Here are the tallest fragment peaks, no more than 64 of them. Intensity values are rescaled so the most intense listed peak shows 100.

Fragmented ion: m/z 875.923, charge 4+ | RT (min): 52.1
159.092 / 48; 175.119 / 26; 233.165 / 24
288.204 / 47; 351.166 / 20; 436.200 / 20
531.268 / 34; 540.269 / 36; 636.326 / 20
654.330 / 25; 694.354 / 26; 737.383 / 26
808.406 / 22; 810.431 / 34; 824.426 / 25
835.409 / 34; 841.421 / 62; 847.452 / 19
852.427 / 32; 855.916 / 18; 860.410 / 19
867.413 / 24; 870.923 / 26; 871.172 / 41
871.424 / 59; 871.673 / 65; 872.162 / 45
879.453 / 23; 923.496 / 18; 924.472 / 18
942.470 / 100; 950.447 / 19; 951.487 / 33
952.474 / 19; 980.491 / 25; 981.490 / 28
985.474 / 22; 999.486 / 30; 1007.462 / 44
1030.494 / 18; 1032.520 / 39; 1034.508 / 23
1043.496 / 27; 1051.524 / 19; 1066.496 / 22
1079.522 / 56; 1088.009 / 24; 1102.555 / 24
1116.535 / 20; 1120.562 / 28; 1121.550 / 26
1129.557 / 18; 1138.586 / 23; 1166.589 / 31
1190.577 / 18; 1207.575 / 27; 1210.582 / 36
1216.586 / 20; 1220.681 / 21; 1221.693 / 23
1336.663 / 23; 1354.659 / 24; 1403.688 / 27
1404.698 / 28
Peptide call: [+57.0215]-YPIEHGIVTNWDDMEKIWHHTFYNELR
Certainty: unlikely
Precursor neutral mass: 3499.663 Da
Identified fragments:
- 175.119: y1+
- 288.204: y2+
- 694.354: y5+
- 841.421: y6+
- 942.470: y7+
- 1079.522: y8+
- 540.269: y8++
- 1216.586: y9+
- 952.474: y14++
- 531.268: y8-H2O++
- 871.424: parent-H2O++++
- 159.092: W immonium
- 871.673: parent-H2O++++ isotope

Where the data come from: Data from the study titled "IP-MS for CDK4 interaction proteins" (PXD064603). The sample was prepared from Homo sapiens. Conditions of this sample: strain: HEK-293T; material: cells; genotype: Flag empty vector; treatment: anti-Flag immunoprecipitation; time: 48 h after transfection; extract: Flag M2-agarose pull-down, SDS-PAGE. Proteins were digested with trypsin. Spectra from Orbitrap Fusion Lumos, fragmentation method HCD.